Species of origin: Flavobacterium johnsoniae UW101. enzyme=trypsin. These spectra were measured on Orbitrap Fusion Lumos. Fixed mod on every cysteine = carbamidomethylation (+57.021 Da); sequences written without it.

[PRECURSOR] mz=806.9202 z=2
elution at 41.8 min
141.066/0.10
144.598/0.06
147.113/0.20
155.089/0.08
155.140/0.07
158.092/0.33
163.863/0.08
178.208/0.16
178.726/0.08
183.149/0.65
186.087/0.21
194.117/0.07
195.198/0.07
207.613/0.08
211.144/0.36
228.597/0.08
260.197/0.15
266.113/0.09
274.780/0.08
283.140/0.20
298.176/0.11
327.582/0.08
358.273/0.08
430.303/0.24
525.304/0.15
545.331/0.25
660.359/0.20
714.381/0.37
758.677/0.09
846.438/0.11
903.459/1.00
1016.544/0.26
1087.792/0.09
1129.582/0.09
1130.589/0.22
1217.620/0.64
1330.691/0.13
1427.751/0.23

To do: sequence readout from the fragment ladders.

A neutral mass of 1611.826 Da follows from the precursor at m/z 806.9202 with charge 2+.

y series, reading in from the C-terminus, initial value water plus a proton (19.018):
y1 147.113: +128.095 = K
y2 260.197: +113.084 = L/I
y4 430.303: +170.106 = maybe A + V, or G + L/I; order not shown
y5 545.331: +115.028 = a gap consistent with D
y6 660.359: +115.028 = D
y7 846.438: +186.079 = W
y8 903.459: +57.021 = G
y9 1016.544: +113.085 = L/I
y10 1130.589: +114.045 = N
y11 1217.620: +87.031 = S
y12 1330.691: +113.071 = L/I
y13 1427.751: +97.060 = P
Gap between the last y ion and the whole peptide (MH+): 185.08 = maybe A + N, or G + Q; order not shown

b series (read from the N-terminus; start 1.007, a proton):
b2 186.087: +185.080 = maybe A + N, or G + Q; order not shown
b3 283.140: +97.053 = P

So far the sequence reads [185.080 Da]PLSNLGWD[115.028 Da][170.106 Da]LK, with masses in place of the unread parts. Mass does not tell L from I, so L stands for either.

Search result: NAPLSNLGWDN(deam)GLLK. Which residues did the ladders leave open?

NA accounts for the 185.080 gap (calc. 185.080).
N(deam) accounts for the 115.028 gap (calc. 115.027).
GL accounts for the 170.106 gap (calc. 170.106).
The whole peptide comes to 1611.826 Da, against 1611.826 measured.

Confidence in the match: firm, 99%
Ions assigned:
903.459  y8
183.149  int. PL-CO
1217.620  y11
714.381  y13^2
211.144  int. PL
158.092  a2
1016.544  y9
545.331  y5
430.303  y4
1427.751  y13
1130.589  y10
186.087  b2
283.140  b3
660.359  y6
147.113  y1
260.197  y2
525.304  int. PLSNL
1330.691  y12
846.438  y7
298.176  int. PLS
266.113  b3-NH3